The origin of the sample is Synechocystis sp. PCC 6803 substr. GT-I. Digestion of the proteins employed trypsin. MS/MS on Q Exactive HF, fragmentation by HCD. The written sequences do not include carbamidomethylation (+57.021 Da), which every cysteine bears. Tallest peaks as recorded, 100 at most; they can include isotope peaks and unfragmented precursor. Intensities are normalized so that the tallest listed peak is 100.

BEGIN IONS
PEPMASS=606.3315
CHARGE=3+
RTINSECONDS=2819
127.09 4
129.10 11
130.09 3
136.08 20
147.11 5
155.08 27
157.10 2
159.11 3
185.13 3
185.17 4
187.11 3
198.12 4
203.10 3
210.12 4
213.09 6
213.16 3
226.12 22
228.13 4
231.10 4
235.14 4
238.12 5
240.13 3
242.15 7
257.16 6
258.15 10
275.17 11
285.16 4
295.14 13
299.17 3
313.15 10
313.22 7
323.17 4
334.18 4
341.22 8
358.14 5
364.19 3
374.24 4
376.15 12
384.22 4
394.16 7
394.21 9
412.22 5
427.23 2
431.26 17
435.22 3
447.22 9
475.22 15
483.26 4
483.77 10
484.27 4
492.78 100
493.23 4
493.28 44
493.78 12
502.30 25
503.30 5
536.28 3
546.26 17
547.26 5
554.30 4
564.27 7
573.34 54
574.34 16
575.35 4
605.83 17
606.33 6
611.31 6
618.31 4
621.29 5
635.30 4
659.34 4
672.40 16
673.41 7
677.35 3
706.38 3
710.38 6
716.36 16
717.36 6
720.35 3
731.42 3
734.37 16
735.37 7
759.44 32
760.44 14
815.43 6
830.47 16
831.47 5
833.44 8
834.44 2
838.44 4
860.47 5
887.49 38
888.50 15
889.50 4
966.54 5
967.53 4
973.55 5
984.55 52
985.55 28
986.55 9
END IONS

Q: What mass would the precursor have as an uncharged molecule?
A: M = (m/z − 1.00728) × 3 = 1815.973 Da.

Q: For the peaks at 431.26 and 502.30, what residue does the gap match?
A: A residue mass of 71.04, that of alanine (A), matches the observed gap of 71.04.

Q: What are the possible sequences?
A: {"ETYVALGVPGASVAAGVQK": "99%"}

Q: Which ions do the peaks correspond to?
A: int(PG-28) 127.09 | y1-18 129.10 | y1-17 130.09 | immonium Y 136.08 | y1 147.11 | int(PG) 155.08 | int(GV) 157.10 | int(SV-28) 159.11 | int(AL) 185.13 | int(SV) 187.11 | a2 203.10 | b2-18 213.09 | int(PGA) 226.12 | int(VQ) 228.13 | b2 231.10 | int(ALG) 242.15 | y2-18 257.16 | y2-17 258.15 | y2 275.17 | int(GVQ) 285.16 | int(VAAG) 299.17 | int(PGAS) 313.15 | int(YVA) 334.18 | int(VALG) 341.22 | int(TYV) 364.19 | y3 374.24 | b3-18 376.15 | b3 394.16 | int(PGASV) 412.22 | y4 431.26 | int(TYVA) 435.22 | b4-18 475.22 | int(PGASVA) 483.26 | y11-18^2+ 483.77 | y11-18^2+ M+1 484.27 | y11^2+ 492.78 | b4 493.23 | y11^2+ M+1 493.28 | y11^2+ M+2 493.78 | y5 502.30 | y5 M+1 503.30 | b5-18 546.26 | b5-18 M+1 547.26 | b5 564.27 | y6 573.34 | y6 M+1 574.34 | p^3+ 606.33 | b6-18 659.34 | y7 672.40 | y7 M+1 673.41 | b6 677.35 | a7 706.38 | b7-18 716.36 | b7-18 M+1 717.36 | b7 734.37 | b7 M+1 735.37 | y8 759.44 | y8 M+1 760.44 | b8-18 815.43 | y9 830.47 | y9 M+1 831.47 | b8 833.44 | b8 M+1 834.44 | y10 887.49 | y10 M+1 888.50 | y10 M+2 889.50 | y11-18 966.54 | y11-18 M+1 967.53 | y11 984.55 | y11 M+1 985.55 | y11 M+2 986.55